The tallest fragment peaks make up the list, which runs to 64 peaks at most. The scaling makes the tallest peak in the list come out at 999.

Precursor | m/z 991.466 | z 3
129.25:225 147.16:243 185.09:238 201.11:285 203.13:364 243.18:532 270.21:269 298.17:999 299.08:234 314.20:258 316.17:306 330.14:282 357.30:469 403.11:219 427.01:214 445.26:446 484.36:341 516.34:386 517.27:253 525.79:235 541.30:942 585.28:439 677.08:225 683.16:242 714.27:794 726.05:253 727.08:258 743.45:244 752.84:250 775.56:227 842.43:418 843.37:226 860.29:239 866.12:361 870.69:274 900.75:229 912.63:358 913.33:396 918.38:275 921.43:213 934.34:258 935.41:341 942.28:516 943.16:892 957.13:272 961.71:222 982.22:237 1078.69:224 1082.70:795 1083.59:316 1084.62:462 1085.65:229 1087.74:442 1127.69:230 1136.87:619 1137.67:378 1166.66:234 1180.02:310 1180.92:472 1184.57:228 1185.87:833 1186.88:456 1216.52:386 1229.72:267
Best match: DSLEASPVLEDNSSHKT[+79.9663]PDSLEPSPLK, toss-up; alternatively DSLEASPVLEDNS[+79.9663]SHKTPDSLEPSPLK, long shot; alternatively DSLEASPVLEDNSS[+79.9663]HKTPDSLEPSPLK, long shot; alternatively DSLEAS[+79.9663]PVLEDNSSHKTPDSLEPSPLK, long shot
The site of the modification is ambiguous.
Organism: Homo sapiens
Fragment ions, taking the likeliest candidate: y1-H2O = 129.25, y1 = 147.16, b2-H2O = 185.09, b2 = 203.13, b3-H2O = 298.17, b3 = 316.17, y3 = 357.30, b4 = 445.26, b5 = 516.34, y5 = 541.30, b6-H2O = 585.28, y16-H3PO4++ = 860.29, y8 = 870.69, b9 = 912.63, b26+++ = 943.16, y18-H3PO4++ = 982.22, y19-H2O++ = 1078.69, y10 = 1082.70, y10 isotope = 1083.59, y19++ = 1087.74, y21-H3PO4++ or y20++ = 1136.87, y21++ = 1185.87, b22++ or b23-H3PO4++ = 1216.52

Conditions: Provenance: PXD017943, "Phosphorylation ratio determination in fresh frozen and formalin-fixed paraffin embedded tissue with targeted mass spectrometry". The origin of the sample is Homo sapiens. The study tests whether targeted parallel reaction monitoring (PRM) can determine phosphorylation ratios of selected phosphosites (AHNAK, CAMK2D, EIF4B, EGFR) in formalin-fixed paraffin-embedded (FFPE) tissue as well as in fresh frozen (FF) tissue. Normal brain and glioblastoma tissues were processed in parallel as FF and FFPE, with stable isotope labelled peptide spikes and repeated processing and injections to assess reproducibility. Sample details: material: fresh frozen brain tissue; clinical group: normal brain. Run on Orbitrap Fusion Lumos. Fragment masses are of low resolution, good to about 0.5 m/z.